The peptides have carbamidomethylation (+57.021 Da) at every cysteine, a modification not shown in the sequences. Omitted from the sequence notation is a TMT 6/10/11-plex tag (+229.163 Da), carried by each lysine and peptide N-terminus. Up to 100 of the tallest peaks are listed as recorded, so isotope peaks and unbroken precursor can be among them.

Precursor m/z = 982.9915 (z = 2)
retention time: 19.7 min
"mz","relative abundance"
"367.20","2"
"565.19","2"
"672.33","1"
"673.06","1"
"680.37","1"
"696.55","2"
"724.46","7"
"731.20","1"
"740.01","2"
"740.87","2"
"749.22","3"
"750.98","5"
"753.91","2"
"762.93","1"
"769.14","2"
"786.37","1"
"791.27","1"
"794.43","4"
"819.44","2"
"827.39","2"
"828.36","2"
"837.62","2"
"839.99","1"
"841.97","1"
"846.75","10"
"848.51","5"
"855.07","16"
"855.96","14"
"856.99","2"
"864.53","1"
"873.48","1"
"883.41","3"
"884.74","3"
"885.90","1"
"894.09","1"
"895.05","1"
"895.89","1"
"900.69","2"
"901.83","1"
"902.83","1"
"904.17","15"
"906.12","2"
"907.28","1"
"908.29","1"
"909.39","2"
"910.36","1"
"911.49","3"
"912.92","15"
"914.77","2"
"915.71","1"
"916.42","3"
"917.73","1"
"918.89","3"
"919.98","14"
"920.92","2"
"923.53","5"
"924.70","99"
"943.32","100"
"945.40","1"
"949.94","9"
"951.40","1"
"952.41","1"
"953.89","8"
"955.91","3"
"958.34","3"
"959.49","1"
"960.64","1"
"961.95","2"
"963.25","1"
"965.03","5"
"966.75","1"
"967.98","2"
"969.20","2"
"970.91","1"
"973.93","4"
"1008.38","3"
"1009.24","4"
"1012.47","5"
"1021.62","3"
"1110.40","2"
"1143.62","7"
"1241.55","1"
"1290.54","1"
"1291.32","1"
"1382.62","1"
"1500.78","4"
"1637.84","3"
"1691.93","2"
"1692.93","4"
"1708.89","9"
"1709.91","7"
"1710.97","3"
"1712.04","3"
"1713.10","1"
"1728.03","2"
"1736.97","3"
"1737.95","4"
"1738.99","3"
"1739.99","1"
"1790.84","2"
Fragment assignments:
m/z 565.19: y5
m/z 749.22: y7 +PS
m/z 943.32: y9 +PP
m/z 1110.40: y10 +S(+79.97)
m/z 724.46: b2 +HK
m/z 1790.84: b12
m/z 1012.47: y10-H3PO4
m/z 1143.62: y11-H3PO4
m/z 1500.78: y12-H3PO4
m/z 750.98: y12-H3PO4++
m/z 924.70: b4-H3PO4
m/z 1021.62: b5-H3PO4
m/z 1692.93: b12-H3PO4
m/z 846.75: b12-H3PO4++ or y8
m/z 973.93: p-H2O++
Likeliest peptide: HKMS(+79.97)PPPSGFGER (98%)
Modified residues: phosphorylation on S4 | Elemental formula: C78[13C]8H136N21[15N]2O25PS | Calculated mass: 1963.9745 Da | Explained intensity: 50% | Cleavages seen: 6 of 12 | From protein: Isoform 2 of Ribonucleoprotein PTB-binding 1 (RAVER1, Q8IY67-2) | Protein positions: 614-626 | Measured neutral mass: 1963.968 Da

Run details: Sample organism: Homo sapiens. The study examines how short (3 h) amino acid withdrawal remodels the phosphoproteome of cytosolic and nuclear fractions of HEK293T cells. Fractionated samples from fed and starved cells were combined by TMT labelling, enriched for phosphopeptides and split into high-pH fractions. Experimental condition: strain: HEK293T; material: cells; extract: phosphopeptide enrichment (Fe-NTA); fraction: 6. Protease used: trypsin. Recorded with CID fragmentation (instrument: Orbitrap Fusion Lumos). Fragment masses are of low resolution, good to about 0.5 m/z.